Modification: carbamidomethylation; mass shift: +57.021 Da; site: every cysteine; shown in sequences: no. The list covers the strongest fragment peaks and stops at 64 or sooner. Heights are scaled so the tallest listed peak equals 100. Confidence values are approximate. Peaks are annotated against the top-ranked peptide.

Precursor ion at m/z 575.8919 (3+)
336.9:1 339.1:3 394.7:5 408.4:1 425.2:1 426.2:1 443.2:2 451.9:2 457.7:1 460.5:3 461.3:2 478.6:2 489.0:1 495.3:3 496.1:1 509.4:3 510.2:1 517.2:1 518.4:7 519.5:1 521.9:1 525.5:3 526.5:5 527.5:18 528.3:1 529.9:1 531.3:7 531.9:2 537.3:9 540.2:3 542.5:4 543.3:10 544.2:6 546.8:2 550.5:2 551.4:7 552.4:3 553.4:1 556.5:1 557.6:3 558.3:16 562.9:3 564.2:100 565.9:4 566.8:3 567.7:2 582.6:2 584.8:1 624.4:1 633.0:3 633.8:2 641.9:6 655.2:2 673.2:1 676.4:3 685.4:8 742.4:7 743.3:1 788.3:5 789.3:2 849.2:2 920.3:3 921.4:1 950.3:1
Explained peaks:
  443.2 y3 +S[Phospho]EK
  788.3 y6 +DET
  641.9 y11^2+
  685.4 y12^2+ +S
  742.4 y13^2+ +N
  558.3 b5
  527.5 b10^2+
  540.2 b5-H2O
  920.3 b9-H2O
  543.3 parent-H3PO4^3+
  789.3 y6 M+1
  921.4 b9-H2O M+1
Likeliest peptide: ELNSNHDGADETS[Phospho]EK
How sure: fairly high, 85%
Runners-up: ELNSNHDGADET[Phospho]SEK (very low, 15%)
The site of the modification is ambiguous.
Calculated mass: 1724.6527 Da
Error: +0.7 ppm
Share of listed intensity explained: 26%
Source protein: Isoform 2 of Protein SET (Set, Q9EQU5-2)
Protein's organism: Mus musculus
Observed mass: 1724.654 Da
Order not shown by the fragments: E1-L2, H6-A9, E11-T12, S13-K15

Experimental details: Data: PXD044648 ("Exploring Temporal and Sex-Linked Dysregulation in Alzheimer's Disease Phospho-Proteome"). Species of origin: Mus musculus. Experimental condition: material: hippocampus; time: 9 months of age; extract: TiO2-enriched phosphopeptides. Protease used: trypsin. The measurements used LTQ Orbitrap Elite as the mass spectrometer and CID for fragmentation. The fragment scans are low resolution (about ±0.5 m/z).